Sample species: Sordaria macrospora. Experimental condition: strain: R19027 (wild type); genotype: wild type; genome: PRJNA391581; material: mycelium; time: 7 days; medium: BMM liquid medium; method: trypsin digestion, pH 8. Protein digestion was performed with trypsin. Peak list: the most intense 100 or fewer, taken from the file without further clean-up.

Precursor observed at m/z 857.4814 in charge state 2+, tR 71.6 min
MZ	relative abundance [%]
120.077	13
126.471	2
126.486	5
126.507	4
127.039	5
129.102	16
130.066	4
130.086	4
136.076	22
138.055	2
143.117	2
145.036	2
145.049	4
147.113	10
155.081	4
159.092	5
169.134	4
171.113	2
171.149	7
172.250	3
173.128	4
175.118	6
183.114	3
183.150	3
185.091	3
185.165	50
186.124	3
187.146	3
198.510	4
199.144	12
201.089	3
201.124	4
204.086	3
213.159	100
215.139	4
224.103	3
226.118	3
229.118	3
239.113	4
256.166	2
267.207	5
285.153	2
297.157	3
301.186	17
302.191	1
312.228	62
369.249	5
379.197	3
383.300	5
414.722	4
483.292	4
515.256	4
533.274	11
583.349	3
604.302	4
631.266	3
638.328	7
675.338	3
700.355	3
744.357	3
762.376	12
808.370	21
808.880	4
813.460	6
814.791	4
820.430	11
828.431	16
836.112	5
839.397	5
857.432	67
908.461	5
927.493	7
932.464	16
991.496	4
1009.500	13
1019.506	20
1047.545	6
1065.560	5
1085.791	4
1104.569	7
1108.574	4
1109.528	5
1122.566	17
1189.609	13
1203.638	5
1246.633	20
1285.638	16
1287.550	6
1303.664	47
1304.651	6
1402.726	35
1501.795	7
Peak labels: 533.274 -> y4, 604.302 -> y5, 675.338 -> y6, 762.376 -> y7, 932.464 -> y9, 1019.506 -> y10, 1189.609 -> y12, 1246.633 -> y13, 1303.664 -> y14, 1402.726 -> y15, 1501.795 -> y16, 213.159 -> b2, 312.228 -> b3, 515.256 -> y4-H2O, 744.357 -> y7-H2O, 1285.638 -> y14-H2O, 185.165 -> a2, 143.117 -> internal GL-CO, 171.113 -> internal GL, 171.149 -> internal VV-CO, 173.128 -> internal LS-CO, 183.114 -> internal LS-H2O, 199.144 -> internal VV, 201.124 -> internal LS, 215.139 -> internal TI, 239.113 -> internal HT, 256.166 -> internal VVG, 285.153 -> internal GGGL, 369.249 -> internal IVVG, 136.076 -> Y immonium
Matches:
#1 VIVVGGGLSGLSAAHTIY - 99%
Calculated monoisotopic mass: 1712.9461 Da
Precursor error: +1.2 ppm
From protein: fumarate reductase (NADH) (SMACR_05782, A0A8S8ZKZ3)
Position in protein: 5-22
Measured neutral mass: 1712.948 Da